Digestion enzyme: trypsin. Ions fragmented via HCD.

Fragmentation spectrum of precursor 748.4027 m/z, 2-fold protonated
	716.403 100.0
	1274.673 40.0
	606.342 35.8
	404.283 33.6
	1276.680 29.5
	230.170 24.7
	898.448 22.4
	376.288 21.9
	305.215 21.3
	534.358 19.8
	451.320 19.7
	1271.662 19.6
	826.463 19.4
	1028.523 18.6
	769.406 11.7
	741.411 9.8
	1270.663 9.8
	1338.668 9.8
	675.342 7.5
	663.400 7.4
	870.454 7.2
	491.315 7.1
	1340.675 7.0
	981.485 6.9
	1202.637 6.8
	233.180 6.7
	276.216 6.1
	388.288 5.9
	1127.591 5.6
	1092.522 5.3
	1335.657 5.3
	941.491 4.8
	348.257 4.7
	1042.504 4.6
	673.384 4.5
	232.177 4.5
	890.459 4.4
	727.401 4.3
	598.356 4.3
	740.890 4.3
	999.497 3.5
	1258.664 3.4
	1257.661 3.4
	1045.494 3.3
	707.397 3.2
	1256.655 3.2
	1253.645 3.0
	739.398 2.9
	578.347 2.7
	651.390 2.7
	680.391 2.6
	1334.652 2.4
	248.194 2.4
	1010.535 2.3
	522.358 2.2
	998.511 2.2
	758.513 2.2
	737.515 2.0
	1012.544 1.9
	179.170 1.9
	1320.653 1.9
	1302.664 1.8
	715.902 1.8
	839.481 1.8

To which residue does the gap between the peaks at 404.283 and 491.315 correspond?
The match is serine (S): gap 87.032, residue mass 87.032.

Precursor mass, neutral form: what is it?
The calculation (m/z − 1.00728) × 2 returns 1494.791 Da.

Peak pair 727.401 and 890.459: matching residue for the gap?
With a residue mass of 163.063, tyrosine (Y) matches the gap of 163.058.

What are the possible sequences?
{"[TMTpro]-VSDYEM[Oxidation]K[TMTpro]": "99%"}

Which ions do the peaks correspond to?
451.32 [y1]; 598.36 [y2]; 727.40 [y3]; 890.46 [y4]; 1092.52 [y6]; 404.28 [b1]; 491.32 [b2]; 606.34 [b3]; 769.41 [b4]; 898.45 [b5]; 534.36 [y2-CH4SO]; 663.40 [y3-CH4SO]; 826.46 [y4-CH4SO]; 941.49 [y5-CH4SO]; 1028.52 [y6-CH4SO]; 981.49 [b6-CH4SO]; 376.29 [a1]; 578.35 [a3]; 741.41 [a4]; 870.45 [a5]; 716.40 [precursor-CH4SO 2+]; 739.40 [precursor-H2O 2+]; 305.22 [whole tag]

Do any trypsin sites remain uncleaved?
Missed cleavages: none.